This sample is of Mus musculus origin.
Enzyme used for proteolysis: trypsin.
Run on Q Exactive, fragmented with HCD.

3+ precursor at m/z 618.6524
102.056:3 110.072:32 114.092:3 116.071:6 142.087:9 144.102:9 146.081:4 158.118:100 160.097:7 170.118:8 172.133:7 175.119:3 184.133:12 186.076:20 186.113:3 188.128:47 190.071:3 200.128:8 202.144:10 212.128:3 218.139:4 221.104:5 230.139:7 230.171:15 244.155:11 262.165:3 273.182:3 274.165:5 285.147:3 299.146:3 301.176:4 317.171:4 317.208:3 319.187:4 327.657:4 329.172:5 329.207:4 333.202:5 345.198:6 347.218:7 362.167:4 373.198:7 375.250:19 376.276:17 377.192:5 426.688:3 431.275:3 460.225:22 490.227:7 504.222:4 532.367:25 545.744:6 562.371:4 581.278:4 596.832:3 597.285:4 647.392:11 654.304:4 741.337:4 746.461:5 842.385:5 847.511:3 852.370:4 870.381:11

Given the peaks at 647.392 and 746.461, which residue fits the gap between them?
Taking the difference yields 99.069, in agreement with valine (V), residue mass 99.068.

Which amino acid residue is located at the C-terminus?
K (lysine).

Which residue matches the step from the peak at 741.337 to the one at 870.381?
Observed difference: 129.044. Matching residue: glutamate (E). Residue mass: 129.043.

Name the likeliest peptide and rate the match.
(tmt)-DDHGSEHTVDGVK(tmt)
Estimated confidence: firm
Alternative assignments: none close

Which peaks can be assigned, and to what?
imm. E 102.056, imm. H 110.072, cleaved tag 230.171, b3²⁺ 299.146, b4²⁺ 327.657, b1 345.198, b5-H2O²⁺ 362.167, y1 376.276, b6-H2O²⁺ 426.688, b2 460.225, b7²⁺ 504.222, y3 532.367, b8-H2O²⁺ 545.744, b3 597.285, y4 647.392, b4 654.304, b5 741.337, y5 746.461, a6 842.385, y6 847.511, b6-H2O 852.370, b6 870.381

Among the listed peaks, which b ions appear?
b1, b2, b3, b4, b5, b6 and b7.

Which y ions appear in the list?
y1, y3, y4, y5 and y6.

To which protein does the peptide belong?
Carbonic anhydrase 3 (Ca3, P16015), residues 101 to 113.

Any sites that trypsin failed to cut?
The peptide contains none.